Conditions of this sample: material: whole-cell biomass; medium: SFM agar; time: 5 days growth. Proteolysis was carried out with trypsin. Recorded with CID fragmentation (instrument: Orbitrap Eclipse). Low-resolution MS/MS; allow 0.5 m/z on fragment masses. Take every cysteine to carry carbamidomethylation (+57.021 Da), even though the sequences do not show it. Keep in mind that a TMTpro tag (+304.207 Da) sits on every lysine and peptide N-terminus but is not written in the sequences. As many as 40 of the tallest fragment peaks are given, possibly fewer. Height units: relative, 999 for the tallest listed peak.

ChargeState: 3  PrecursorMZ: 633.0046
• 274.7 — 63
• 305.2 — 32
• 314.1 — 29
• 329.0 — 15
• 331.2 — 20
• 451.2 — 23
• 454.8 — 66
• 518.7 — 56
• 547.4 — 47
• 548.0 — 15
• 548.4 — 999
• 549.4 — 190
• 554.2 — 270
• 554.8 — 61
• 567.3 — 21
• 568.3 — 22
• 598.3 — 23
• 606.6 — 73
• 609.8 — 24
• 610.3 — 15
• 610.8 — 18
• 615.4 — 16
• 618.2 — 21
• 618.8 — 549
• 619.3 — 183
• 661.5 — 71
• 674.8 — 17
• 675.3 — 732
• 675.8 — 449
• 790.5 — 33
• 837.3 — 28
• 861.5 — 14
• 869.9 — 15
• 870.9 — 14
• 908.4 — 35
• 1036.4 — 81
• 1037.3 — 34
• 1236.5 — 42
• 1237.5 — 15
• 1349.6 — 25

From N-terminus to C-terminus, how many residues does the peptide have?
Length: 12 residues.

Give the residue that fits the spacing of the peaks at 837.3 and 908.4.
Spacing 71.1 -> alanine (A), residue mass 71.0.

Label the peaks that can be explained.
451.2 y1, 548.4 y2, 274.7 y2^2+, 661.5 y3, 790.5 y4, 861.5 y5, 837.3 b5, 908.4 b6, 454.8 b6^2+, 1036.4 b7, 518.7 b7^2+, 554.2 b8^2+, 1236.5 b9, 618.8 b9^2+, 1349.6 b10, 675.3 b10^2+, 609.8 b9-H2O^2+, 549.4 y2 M+1, 1037.3 b7 M+1, 1237.5 b9 M+1

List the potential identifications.
  AECGDAQAELPK, confident, 99%

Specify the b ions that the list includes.
b5, b6, b7, b8, b9 and b10.

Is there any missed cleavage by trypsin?
No site was missed.